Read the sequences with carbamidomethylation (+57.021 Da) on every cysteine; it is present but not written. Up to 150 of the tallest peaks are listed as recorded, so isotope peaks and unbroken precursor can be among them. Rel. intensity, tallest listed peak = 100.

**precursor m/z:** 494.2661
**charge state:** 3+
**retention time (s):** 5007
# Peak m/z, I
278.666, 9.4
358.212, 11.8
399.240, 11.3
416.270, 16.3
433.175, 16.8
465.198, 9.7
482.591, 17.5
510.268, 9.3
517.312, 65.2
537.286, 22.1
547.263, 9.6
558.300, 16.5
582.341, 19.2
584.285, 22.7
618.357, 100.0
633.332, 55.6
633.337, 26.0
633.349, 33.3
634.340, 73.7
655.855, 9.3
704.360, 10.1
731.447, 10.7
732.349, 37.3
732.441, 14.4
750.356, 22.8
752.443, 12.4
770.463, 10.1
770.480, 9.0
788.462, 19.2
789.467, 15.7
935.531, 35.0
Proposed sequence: ATMEIFGLTTQLR
Assignment confidence: 99%
Modified residues: none | Molecular formula: C65H109N17O20S | Calculated monoisotopic mass: 1479.7755 Da | Precursor error: +0.6 ppm | Explained intensity: 38% | Cleavages seen: 6 of 12 | Source protein: Phage protein (A0A6M4B7D8)
Fragment ions:
517.312 y4
618.357 y5 +T
731.447 y6 +L
788.462 y7 +G
935.531 y8 +F
433.175 b4
750.356 b7 +IFG
789.467 y7 isotope

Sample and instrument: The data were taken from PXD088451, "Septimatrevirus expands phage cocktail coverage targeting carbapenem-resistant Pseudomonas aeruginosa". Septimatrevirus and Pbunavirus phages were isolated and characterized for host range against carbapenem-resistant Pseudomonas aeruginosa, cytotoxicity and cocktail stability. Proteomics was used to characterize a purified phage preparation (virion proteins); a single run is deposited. Digestion was done with trypsin. The spectra were recorded on timsTOF HT.